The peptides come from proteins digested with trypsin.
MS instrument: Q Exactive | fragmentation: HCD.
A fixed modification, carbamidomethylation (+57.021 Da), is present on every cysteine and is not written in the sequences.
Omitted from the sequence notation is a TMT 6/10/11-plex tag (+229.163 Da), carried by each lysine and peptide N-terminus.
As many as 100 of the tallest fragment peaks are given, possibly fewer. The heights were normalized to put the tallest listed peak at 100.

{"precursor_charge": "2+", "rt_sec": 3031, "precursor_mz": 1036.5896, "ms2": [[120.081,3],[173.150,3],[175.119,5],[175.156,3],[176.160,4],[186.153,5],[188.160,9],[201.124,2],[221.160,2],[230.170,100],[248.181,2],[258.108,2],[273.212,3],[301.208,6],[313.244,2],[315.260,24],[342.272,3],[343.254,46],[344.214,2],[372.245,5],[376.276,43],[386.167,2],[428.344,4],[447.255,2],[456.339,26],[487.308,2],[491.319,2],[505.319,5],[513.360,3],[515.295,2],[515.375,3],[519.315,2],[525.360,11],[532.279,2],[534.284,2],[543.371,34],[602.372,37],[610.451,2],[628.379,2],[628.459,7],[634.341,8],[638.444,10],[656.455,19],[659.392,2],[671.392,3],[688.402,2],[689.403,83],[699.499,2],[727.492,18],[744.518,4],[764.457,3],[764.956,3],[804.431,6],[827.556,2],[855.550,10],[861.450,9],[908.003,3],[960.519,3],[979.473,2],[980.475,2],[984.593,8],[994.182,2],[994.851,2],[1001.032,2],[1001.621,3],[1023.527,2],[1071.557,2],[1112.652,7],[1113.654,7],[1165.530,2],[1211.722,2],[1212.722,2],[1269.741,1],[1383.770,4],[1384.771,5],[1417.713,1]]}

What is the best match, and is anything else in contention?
{"ILSLAQEQVGN[Deamidated]SPEK": 0.99}

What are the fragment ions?
internal LS 201.12, intact tag 230.17, internal QE 258.11, a1 315.26, b1 343.25, y1 376.28, internal QEQ 386.17, a2 428.34, b2 456.34, y2-H2O 487.31, y2 505.32, a3 515.38, b3-H2O 525.36, b3 543.37, y3 602.37, a4 628.46, b4-H2O 638.44, b4 656.46, y4-H2O 671.39, y4 689.40, a5 699.50, b5 727.49, y5 804.43, a6 827.56, b6 855.55, y6 861.45, y7 960.52, b7 984.59, y8-NH3 1071.56, b8 1112.65, b8+i 1113.65, b9 1211.72, b9+i 1212.72, b11 1383.77, b11+i 1384.77

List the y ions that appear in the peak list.
y1, y2, y3, y4, y5, y6 and y7.

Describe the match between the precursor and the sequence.
The theoretical m/z is 1036.5856, which gives an error of +3.8 ppm.

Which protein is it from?
Complement C4-A (C4a, A0AAQ4VMX2), residues 1077 to 1091 (not unique: other genes encoding it, 4).